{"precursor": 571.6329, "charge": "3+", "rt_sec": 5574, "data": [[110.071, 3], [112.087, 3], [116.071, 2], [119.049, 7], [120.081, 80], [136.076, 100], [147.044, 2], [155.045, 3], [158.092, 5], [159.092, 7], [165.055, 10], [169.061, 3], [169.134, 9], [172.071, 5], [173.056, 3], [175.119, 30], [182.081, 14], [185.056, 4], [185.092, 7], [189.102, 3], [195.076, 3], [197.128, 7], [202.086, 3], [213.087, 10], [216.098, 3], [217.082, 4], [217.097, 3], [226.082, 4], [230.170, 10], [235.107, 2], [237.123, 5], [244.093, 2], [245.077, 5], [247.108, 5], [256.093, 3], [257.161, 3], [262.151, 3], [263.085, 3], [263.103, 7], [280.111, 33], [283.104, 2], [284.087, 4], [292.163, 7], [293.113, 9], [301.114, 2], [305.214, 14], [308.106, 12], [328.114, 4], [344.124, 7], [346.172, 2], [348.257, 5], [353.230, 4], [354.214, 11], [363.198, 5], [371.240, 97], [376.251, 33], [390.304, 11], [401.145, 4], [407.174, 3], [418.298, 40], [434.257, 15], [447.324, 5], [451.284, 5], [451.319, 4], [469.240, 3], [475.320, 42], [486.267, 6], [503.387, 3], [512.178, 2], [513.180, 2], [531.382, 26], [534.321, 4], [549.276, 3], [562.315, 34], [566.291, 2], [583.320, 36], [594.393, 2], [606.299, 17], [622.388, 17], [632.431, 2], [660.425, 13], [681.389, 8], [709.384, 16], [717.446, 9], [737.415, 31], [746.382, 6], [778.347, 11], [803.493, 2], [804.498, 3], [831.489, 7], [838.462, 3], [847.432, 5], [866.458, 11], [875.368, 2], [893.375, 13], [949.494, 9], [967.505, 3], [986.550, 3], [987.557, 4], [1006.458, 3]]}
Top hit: [+304.2071]-AVFDETYPDPVR - 0.99
Modifications: a TMTpro tag on the N-terminus | Calculated mass: 1711.8742 Da | Precursor error: +1.6 ppm | Bond coverage: 10 of 11 | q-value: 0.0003 | Protein match: Alanine--tRNA ligase, cytoplasmic (AARS1, P49588) | Measured neutral mass: 1711.877 Da
Identified fragments: 112.087 (immonium R-NH3) | 120.081 (immonium F) | 136.076 (immonium Y) | 158.092 (y1-NH3) | 169.134 (internal-PV-CO) | 175.119 (y1) | 185.092 (internal-PD-CO) | 197.128 (internal-PV) | 213.087 (internal-PD) | 217.082 (internal-DE-CO) | 235.107 (internal-FD-CO) | 245.077 (internal-DE) | 257.161 (y2-NH3) | 263.103 (internal-FD) | 292.163 (y5(2+)) | 305.214 (tag ion) | 348.257 (a1) | 353.230 (y3-H2O) | 354.214 (y3-NH3) | 371.240 (y3) | 376.251 (b1) | 447.324 (a2) | 469.240 (y4-NH3) | 475.320 (b2) | 486.267 (y4) | 566.291 (y5-NH3) | 583.320 (y5) | 594.393 (a3) | 622.388 (b3) | 737.415 (b4) | 746.382 (y6) | 838.462 (a5) | 847.432 (y7) | 866.458 (b5) | 949.494 (b6-H2O) | 967.505 (b6)
Probable co-eluting peptide: [+304.2071]-EQFLDGDGWTSR (3+, m/z 572.28): 262.151 (y2) | 363.198 (y3) | 549.276 (y4) | 562.315 (b2) | 606.299 (y5) | 709.384 (b3) | 778.347 (y7) | 893.375 (y8) | 1006.458 (y9)

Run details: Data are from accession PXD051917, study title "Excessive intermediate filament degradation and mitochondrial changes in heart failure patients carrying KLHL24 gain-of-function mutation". The sample was sourced from Homo sapiens. Proteins were cut into peptides with trypsin. The instrument in this experiment was Orbitrap Exploris 480; ions were fragmented by HCD.